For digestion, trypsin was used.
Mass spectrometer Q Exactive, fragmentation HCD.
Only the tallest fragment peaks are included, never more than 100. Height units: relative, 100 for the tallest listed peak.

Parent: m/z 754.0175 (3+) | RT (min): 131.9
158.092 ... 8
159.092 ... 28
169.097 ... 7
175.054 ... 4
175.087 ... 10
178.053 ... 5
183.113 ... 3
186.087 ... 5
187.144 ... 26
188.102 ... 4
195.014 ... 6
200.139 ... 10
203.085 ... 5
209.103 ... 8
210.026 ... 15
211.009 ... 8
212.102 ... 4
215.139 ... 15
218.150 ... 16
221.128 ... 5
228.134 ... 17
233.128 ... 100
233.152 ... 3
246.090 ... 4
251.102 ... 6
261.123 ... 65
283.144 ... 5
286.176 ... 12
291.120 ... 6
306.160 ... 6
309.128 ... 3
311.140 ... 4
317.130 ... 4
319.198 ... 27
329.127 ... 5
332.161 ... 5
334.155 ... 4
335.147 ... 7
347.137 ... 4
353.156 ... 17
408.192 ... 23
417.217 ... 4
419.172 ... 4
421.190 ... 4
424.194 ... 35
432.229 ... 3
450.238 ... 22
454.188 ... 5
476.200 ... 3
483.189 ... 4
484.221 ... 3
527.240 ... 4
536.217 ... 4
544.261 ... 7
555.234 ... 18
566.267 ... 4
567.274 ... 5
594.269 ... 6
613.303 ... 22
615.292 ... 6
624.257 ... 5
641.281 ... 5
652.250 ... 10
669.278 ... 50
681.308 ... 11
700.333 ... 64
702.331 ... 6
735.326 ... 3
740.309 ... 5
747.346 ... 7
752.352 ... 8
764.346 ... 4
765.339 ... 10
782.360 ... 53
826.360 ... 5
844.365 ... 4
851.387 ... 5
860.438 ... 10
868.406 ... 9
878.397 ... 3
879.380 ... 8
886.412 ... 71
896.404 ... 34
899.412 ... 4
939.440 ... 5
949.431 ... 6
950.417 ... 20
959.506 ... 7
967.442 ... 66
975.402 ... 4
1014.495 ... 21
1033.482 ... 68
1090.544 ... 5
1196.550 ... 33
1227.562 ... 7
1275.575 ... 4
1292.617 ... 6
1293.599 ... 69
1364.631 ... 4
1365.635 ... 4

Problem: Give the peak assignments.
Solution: 218.150 (y2), 319.198 (y3), 450.238 (y4), 613.303 (y5), 700.333 (y6), 886.412 (y7), 1033.482 (y8), 1196.550 (y9), 1293.599 (y10), 1364.631 (y11), 353.156 (b3), 424.194 (b4), 555.234 (b5), 669.278 (b6), 782.360 (b7), 896.404 (b8), 967.442 (b9), 484.221 (b9^2), 1227.562 (b11), 200.139 (y2-H2O), 432.229 (y4-H2O), 868.406 (y7-H2O), 1275.575 (y10-H2O), 652.250 (b6-NH3), 764.346 (b7-H2O), 765.339 (b7-NH3), 878.397 (b8-H2O), 879.380 (b8-NH3), 949.431 (b9-H2O), 950.417 (b9-NH3), 188.102 (a2), 527.240 (a5), 641.281 (a6), 939.440 (a9), 158.092 (NA-CO internal), 169.097 (AP internal), 186.087 (NA internal), 203.085 (AM internal), 209.103 (HA internal), 228.134 (NL internal), 233.128 (PY-CO internal), 246.090 (MN internal), 251.102 (SY internal), 261.123 (PY internal), 283.144 (YF-CO internal), 306.160 (FW-CO internal), 311.140 (YF internal), 317.130 (AMN internal), 332.161 (APY internal), 334.155 (FW internal), 408.192 (PYF internal), 421.190 (FWS internal), 454.188 (HAMN internal), 483.189 (SYMT internal), 594.269 (PYFW internal), 681.308 (PYFWS internal), 844.365 (PYFWSY internal), 159.092 (imm. W), 1365.635 (y11+i)

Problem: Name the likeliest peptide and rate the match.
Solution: NTHAMNLNAPYFWSYMTAK [confident, 99%]
Likely interfering peptide: TIAMMVIDAADVEK/2 at m/z 753.88, with 215.139 (b2), 286.176 (b3), 417.217 (b4), 860.438 (y8), 959.506 (y9), 1090.544 (y10), 1292.617 (y12)